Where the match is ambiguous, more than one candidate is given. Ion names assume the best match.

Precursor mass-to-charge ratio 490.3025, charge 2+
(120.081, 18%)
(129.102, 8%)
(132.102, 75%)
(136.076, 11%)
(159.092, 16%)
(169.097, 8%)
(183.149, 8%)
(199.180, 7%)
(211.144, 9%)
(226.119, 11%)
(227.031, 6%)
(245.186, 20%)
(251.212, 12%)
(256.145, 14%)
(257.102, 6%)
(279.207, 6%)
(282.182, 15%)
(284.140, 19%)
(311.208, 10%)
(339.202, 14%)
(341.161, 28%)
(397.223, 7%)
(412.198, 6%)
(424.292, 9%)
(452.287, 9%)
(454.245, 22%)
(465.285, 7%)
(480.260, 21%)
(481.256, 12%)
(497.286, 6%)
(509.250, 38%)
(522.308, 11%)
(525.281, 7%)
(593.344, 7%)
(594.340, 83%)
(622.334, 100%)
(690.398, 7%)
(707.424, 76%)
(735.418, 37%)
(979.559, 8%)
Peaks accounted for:
y1 +I: 132.102
y2 +L: 245.186
b2 +LP: 211.144
b3 +W: 397.223
b4 +G: 454.245
b6 +PA: 622.334
b7 +L: 735.418
a2: 183.149
a6: 594.340
a7: 707.424
internal GPA: 226.119
internal PAL: 282.182
internal GPAL: 339.202
internal PWG: 341.161
internal WGPA: 412.198
internal PWGPA: 509.250
imm. W: 159.092
Proposed peptides:
  LPWGPALLI: 0.99
Molecular formula: C50H78N10O10
Monoisotopic mass: 978.5902 Da
Mass error: +0.2 ppm
Cleavages seen: 6 of 8
Protein match: Sterile alpha motif domain-containing protein 9-like (SAMD9L, Q8IVG5)
Measured neutral mass: 978.590 Da
Residues the ladder does not order: L1-P2, P5-A6

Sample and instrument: The sample was obtained from Homo sapiens. The sample: material: lung tumor tissue; clinical group: non-small cell lung carcinoma; extract: MHC class I immunoprecipitation (W6/32), eluted peptides. Enzyme: none (no digestion step). Acquired on orbitrap.